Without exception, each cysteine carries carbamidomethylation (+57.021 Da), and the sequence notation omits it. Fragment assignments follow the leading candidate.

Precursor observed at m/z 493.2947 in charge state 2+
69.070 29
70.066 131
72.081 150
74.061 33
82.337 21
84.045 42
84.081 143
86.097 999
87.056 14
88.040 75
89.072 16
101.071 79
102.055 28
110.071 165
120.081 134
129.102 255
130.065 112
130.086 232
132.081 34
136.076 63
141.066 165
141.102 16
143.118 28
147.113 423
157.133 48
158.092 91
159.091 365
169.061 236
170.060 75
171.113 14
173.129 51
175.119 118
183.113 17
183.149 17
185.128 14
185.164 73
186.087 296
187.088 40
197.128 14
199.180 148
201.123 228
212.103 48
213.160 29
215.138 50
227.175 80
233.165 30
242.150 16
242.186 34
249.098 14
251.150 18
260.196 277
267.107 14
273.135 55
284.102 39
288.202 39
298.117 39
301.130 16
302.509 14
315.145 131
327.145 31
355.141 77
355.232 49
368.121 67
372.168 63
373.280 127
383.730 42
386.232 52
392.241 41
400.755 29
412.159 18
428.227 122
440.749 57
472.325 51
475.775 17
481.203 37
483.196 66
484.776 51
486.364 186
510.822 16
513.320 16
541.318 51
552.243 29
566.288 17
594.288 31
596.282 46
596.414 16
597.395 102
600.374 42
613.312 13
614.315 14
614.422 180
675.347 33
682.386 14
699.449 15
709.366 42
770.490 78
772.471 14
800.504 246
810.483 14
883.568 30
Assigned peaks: 147.113 [y1], 260.196 [y2], 373.280 [y3], 486.364 [y4], 614.422 [y5], 800.504 [y6], 400.755 [y6(2+)], 186.087 [b2], 372.168 [b3], 613.312 [b5], 129.102 [y1-H2O], 130.086 [y1-NH3], 242.186 [y2-H2O], 597.395 [y5-NH3], 392.241 [y6-NH3(2+)], 169.061 [b2-NH3], 355.141 [b3-NH3], 483.196 [b4-NH3], 596.282 [b5-NH3], 709.366 [b6-NH3], 158.092 [a2], 484.776 [parent-NH3(2+)], 242.150 [int(QL)], 273.135 [int(NW-CO)], 301.130 [int(NW)], 315.145 [int(WQ)], 355.232 [int(QLI)], 428.227 [int(WQL)], 84.045 [imm Q-NH3], 84.081 [imm K-NH3], 86.097 [imm L/I], 87.056 [imm N], 101.071 [imm Q], 159.091 [imm W]
Match: ANWQLIIK [confident, 99%]
Modified residues: none
Calculated mass: 984.5757 Da
Share of listed intensity explained: 61%
Order not shown by the fragments: A1-N2
Probable co-eluting peptide: IIDDHLAVQAIIR/3 at m/z 492.96, with 175.119 [y1], 227.175 [b2], 288.202 [y2], 472.325 [y4], 594.288 [b5], 699.449 [y6], 770.490 [y7], 883.568 [y8]

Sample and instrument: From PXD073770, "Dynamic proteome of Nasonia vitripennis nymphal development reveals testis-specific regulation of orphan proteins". The sample was prepared from Nasonia vitripennis. The protease used was trypsin. Instrument for these spectra: Q Exactive HF.